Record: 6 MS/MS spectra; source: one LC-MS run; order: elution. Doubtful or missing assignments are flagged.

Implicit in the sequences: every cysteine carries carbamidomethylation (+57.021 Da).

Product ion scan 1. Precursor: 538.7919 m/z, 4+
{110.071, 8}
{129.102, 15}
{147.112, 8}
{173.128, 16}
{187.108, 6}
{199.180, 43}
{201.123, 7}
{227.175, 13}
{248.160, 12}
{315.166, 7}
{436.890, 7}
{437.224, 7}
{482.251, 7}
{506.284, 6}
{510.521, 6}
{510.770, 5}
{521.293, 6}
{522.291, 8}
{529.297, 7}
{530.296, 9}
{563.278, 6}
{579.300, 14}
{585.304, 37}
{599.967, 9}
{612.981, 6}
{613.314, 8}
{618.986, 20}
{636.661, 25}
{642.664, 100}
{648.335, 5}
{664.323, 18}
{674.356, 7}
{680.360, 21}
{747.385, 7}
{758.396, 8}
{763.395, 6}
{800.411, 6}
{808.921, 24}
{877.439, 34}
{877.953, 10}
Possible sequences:
- LIATHTNLERDEQKRAEK, 90%
Explained intensity: 56%
Cleavages seen: 7 of 17
Organism: Saccharomyces cerevisiae
Observed mass: 2151.138 Da
Peaks accounted for: H immonium (110.071); y1-H2O+ (129.102); y1+ (147.112); a2+ (199.180); b2+ (227.175); y16++++ (482.251); y17++++ (510.521); y17++++ isotope (510.770); y14+++ (585.304); y15+++ (618.986); y16+++ (642.664); y17+++ (680.360); y12++ (758.396); y13-NH3++ (800.411); y13++ (808.921)

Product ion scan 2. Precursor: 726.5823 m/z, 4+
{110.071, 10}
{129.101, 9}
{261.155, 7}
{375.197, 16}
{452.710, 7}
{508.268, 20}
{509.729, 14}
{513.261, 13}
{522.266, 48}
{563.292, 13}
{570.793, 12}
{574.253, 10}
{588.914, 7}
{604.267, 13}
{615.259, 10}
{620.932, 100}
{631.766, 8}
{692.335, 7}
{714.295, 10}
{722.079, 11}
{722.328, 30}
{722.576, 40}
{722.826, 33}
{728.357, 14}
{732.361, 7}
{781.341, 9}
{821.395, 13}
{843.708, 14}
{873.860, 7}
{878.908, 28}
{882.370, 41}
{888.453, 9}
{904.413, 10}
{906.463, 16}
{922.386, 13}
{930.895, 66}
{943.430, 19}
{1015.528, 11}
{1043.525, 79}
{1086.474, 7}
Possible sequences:
- RKYDEITHPPSTTDDENGDKNDNGGK, 99%
Explained intensity: 92%
Cleavages seen: 13 of 25
Organism: Saccharomyces cerevisiae
Observed mass: 2902.300 Da
Peaks accounted for: H immonium (110.071); y1-H2O+ (129.101); y3+ (261.155); y4+ (375.197); y9++ (452.710); y10++ (509.729); b8-H2O++ (513.261); b8++ (522.266); b4+ (563.292); b9++ (570.793); y11++ (574.253); y6+ (604.267); y18+++ (620.932); y12++ (631.766); b5+ (692.335); precursor-H2O++++ (722.079); precursor-NH3++++ (722.328); precursor-NH3++++ isotope (722.576); precursor-NH3++++ 2nd isotope (722.826); y7+ (732.361); b14++ (821.395); b22+++ (843.708); y17-NH3++ (873.860); b15++ (878.908); y17++ (882.370); b7-H2O+ (888.453); y9+ (904.413); b7+ (906.463); y18-NH3++ (922.386); y18++ (930.895); b16++ (943.430); a8+ (1015.528); b8+ (1043.525); b19++ (1086.474)

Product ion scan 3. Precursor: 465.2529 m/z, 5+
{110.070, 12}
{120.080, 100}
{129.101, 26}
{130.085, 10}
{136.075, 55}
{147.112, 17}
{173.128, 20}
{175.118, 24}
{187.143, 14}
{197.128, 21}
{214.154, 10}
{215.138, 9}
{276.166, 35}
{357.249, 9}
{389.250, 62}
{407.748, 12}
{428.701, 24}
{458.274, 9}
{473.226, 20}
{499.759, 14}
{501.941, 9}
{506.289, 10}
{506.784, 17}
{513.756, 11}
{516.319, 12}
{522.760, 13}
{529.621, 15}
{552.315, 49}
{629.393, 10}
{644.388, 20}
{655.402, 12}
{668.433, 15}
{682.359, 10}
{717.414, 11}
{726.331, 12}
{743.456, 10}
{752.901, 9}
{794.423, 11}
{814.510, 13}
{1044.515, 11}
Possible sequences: not identified
Observed mass: 2321.228 Da

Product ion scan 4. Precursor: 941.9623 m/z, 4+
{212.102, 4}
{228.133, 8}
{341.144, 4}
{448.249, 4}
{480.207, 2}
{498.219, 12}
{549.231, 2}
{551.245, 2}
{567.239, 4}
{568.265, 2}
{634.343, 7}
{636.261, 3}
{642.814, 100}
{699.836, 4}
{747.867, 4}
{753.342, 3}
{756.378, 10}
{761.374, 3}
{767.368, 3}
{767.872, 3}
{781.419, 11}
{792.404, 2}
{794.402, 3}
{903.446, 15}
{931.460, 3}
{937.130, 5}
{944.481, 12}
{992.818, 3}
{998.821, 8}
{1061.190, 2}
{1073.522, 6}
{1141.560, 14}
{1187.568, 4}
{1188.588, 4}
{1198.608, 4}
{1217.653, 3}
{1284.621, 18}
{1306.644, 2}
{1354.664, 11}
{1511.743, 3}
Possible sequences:
- TPEVYM(+15.99)R(+14.02)YRNFM(+15.99)VNSYRLNPNEYFSVTTAR, 30%
- TPEVYM(+15.99)RYRNFM(+15.99)VNSYR(+14.02)LNPNEYFSVTTAR, 30%
- TPEVYM(+15.99)RYR(+14.02)NFM(+15.99)VNSYRLNPNEYFSVTTAR, 30%
The doubt is over which residue is modified.
Organism: Saccharomyces cerevisiae
Observed mass: 3763.820 Da
Peaks accounted for (top candidate): internal NP (212.102); internal LN (228.133); internal PNE (341.144); y4+ (448.249); y11++ (642.814); y12++ (699.836); y13-NH3++ (747.867); y13++ (756.378); y7+ (781.419); y8+ (944.481); y9+ (1073.522); y10+ (1187.568); y11+ (1284.621); y13+ (1511.743)

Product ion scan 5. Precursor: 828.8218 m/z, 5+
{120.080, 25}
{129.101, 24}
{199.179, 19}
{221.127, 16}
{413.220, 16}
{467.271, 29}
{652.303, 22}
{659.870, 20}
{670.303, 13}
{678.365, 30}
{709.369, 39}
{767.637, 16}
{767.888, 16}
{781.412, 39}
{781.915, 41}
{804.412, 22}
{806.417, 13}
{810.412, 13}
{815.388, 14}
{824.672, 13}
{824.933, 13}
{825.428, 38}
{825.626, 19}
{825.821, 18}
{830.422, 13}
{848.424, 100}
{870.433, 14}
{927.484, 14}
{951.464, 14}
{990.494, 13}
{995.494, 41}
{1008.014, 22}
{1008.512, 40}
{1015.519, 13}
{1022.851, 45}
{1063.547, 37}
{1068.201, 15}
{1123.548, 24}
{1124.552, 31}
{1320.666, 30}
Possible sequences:
- RVPNPNFLGNCNIKDFKPPYIYSHVNKVPQNVAGDK, 60%
Observed mass: 4139.073 Da
Peaks accounted for: b2-NH3++ (120.080); y1-H2O+ (129.101); b7++ (413.220); b4+ (467.271); b6+ (678.365); y19+++ (709.369); b14-NH3++ (804.412); y8-H2O+ (810.412); b7+ (825.428); b15++ (870.433); y9+ (927.484); b17++ (1008.014); b17++ isotope (1008.512); y19++ (1063.547); y28+++ (1068.201)

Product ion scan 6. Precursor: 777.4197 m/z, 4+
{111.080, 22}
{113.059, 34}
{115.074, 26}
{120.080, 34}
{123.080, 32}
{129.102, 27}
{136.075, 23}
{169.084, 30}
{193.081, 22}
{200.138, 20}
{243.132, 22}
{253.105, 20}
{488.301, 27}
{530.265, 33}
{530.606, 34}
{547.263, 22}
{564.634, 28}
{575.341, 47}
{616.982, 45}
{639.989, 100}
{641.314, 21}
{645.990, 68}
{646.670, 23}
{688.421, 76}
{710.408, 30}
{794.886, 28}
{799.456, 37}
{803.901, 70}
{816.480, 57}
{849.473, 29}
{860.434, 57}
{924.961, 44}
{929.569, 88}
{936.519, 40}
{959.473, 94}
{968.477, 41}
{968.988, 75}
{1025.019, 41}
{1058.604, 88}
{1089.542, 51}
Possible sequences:
- NLKEM(+15.99)AHLGTHVTSAIESIELQISDLLK, 90%
Explained intensity: 60%
Cleavages seen: 10 of 27
Organism: Saccharomyces cerevisiae
Observed mass: 3105.650 Da
Peaks accounted for: y1-H2O+ (129.102); a2+ (200.138); internal IE (243.132); y4+ (488.301); y5+ (575.341); b17+++ (616.982); b18+++ (645.990); y6+ (688.421); b15-H2O++ (794.886); y7-NH3+ (799.456); b15++ (803.901); y7+ (816.480); b16++ (860.434); b17++ (924.961); y8+ (929.569); b18-H2O++ (959.473); b18++ (968.477); b19++ (1025.019); y9+ (1058.604); b20++ (1089.542)

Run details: Sample source (organism): Saccharomyces cerevisiae. The sample: material: purified SWI/SNF complex bound to nucleosomes; treatment: BS3 crosslinking; dose: 115 uM BS3; time: 2 h crosslinking. Proteins were proteolysed with trypsin. The measurements used LTQ Orbitrap Elite as the mass spectrometer and HCD for fragmentation.